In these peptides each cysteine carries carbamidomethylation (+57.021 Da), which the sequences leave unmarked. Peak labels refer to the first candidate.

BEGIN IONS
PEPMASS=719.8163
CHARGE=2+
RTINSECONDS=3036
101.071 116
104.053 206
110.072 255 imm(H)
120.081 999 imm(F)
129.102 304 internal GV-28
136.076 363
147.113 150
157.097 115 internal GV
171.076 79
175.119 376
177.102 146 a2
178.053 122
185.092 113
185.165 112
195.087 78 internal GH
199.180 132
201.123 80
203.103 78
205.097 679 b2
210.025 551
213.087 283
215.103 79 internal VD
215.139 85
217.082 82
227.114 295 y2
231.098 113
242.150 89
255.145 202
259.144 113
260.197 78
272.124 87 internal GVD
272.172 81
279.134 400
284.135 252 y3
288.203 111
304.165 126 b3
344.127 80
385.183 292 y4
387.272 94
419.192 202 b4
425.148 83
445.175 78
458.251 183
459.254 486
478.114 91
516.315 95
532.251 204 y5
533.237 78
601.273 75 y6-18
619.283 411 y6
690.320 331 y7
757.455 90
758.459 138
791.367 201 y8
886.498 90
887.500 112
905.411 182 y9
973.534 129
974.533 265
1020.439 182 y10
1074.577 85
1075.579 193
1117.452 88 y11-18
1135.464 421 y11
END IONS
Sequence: FGVDDNTASFTGHA
Assignment confidence: confident
PTMs: none
Calculated monoisotopic mass: 1437.6161 Da
Precursor mass error: +1.4 ppm
Cleavages seen: 11 of 13
Residues whose order the peaks leave open: F1-G2, H13-A14

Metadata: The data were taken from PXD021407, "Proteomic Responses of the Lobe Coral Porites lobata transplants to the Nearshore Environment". Derived from Porites lobata. Experimental condition: material: coral fragment; extract: host S9 post-mitochondrial protein fraction, tryptic digest. The proteins were cleaved with trypsin. Fragmentation by HCD; spectra measured on Q Exactive.